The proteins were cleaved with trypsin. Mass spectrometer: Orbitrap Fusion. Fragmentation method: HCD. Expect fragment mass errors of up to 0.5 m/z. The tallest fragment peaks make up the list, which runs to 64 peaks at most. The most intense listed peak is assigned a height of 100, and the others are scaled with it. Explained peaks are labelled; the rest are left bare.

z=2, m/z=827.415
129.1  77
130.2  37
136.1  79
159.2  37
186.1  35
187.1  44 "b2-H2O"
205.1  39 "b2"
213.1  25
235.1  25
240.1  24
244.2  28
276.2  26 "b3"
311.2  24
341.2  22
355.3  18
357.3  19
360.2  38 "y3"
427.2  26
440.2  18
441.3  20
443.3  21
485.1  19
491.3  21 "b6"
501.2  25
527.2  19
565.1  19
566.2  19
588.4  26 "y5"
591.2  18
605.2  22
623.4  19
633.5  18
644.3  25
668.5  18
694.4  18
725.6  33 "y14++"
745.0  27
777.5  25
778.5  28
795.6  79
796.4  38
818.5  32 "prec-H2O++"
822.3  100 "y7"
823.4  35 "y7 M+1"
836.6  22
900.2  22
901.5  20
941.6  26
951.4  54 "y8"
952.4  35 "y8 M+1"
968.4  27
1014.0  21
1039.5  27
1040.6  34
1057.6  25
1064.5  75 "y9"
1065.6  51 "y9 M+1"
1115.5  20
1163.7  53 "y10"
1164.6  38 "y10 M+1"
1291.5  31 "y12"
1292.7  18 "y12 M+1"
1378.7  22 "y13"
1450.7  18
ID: GM(ox)ASGAVIESFLDKGR - 99%
Intensity explained: 38%
Precursor neutral mass: 1652.815 Da